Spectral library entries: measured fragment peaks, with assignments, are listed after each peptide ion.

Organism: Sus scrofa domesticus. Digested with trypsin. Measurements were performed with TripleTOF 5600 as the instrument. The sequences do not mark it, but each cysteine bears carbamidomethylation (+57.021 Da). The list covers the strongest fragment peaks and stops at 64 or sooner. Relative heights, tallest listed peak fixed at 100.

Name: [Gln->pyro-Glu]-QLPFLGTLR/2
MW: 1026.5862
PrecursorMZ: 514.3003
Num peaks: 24
197.105 5
217.130 20
245.125 10
288.204 8 y2
322.182 13 b3
389.273 5
402.243 49 y7^2
415.219 5
429.239 7 y4-NH3
441.248 13 a4
446.274 100 y4
451.234 5 b4-H2O
469.243 22 b4
496.278 9
559.355 57 y5
582.334 8 b5
706.423 52 y6
740.378 5
803.472 18 y7
890.169 3
904.442 3
931.971 3
933.449 3
1010.399 3
Probability: 99%